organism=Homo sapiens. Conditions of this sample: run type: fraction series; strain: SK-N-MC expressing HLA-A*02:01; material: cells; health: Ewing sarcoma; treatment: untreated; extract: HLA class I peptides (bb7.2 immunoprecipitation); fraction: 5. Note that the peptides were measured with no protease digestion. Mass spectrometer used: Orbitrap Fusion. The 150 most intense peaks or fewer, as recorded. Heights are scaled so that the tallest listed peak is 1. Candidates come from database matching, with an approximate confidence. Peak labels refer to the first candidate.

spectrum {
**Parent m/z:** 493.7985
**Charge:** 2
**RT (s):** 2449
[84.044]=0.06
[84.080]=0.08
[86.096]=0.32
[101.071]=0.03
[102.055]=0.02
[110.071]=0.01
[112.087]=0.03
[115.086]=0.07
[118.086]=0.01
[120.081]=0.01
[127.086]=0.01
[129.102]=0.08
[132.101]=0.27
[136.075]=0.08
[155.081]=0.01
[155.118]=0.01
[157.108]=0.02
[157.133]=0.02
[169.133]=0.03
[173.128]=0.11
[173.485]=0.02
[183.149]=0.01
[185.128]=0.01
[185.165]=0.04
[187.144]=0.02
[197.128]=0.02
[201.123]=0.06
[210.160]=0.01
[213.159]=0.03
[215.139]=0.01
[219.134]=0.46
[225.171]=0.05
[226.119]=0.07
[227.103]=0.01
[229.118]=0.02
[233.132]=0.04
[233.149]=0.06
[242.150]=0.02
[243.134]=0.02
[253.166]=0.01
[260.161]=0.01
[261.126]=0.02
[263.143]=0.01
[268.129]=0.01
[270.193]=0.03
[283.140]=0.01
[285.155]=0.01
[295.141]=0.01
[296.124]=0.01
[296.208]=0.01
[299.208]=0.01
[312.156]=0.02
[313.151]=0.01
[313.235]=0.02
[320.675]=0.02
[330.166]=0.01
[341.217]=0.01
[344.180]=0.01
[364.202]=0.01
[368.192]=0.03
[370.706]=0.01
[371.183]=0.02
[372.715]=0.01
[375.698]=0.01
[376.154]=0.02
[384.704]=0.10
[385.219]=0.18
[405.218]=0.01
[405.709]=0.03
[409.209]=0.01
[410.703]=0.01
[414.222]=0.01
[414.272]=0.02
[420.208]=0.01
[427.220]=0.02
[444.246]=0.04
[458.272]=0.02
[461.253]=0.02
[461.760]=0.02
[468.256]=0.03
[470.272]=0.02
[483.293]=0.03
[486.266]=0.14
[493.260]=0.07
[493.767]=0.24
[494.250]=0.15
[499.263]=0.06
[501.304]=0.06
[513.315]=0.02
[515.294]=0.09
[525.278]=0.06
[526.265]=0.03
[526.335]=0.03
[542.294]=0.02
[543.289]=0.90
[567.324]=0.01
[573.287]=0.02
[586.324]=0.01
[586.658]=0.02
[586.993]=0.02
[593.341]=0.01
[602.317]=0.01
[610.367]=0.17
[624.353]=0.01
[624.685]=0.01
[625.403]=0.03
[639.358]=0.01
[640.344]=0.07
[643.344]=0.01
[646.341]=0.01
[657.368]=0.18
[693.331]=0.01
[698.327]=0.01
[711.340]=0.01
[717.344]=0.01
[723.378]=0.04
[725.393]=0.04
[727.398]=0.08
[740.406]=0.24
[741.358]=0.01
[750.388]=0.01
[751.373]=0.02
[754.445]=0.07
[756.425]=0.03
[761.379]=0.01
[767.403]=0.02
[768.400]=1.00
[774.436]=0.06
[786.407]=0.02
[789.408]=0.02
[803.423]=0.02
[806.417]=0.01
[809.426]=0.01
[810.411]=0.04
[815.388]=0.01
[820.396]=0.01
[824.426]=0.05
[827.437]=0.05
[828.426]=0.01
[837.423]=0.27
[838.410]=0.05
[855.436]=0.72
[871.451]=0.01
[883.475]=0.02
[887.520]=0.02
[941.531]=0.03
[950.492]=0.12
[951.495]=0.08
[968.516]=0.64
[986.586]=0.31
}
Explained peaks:
* 84.04 = Imm-E-H2O
* 84.08 = Imm-K-NH3
* 86.10 = Imm-L/I
* 101.07 = Imm-Q
* 102.06 = Imm-E
* 132.10 = y1
* 185.17 = a2
* 213.16 = b2
* 215.14 = y2-H2O
* 233.15 = y2
* 344.18 = y3-H2O
* 526.34 = b5
* 625.40 = b6
* 646.34 = y6
* 754.45 = b7
* 756.43 = y7-H2O
* 774.44 = y7
* 887.52 = y8
* 986.59 = prec
Ranking:
#1 VLKGQVETI (90%)
Modified residues: none
Theoretical neutral mass: 985.5808 Da
Mass error: +1.7 ppm
Intensity explained: 15%
Bonds covered: 7 of 8
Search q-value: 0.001
From protein: B-cell CLL/lymphoma 9 protein (BCL9, O00512)
Location: 192-200
Taxon: Homo sapiens
Probable co-eluting peptide: RLDTGPQSL/2 at m/z 493.77, with y2 219.13, b2 270.19, b3 385.22, y4 444.25, b4 486.27, b5 543.29, y6 602.32, b6 640.34, y7 717.34, b7 768.40, b8 855.44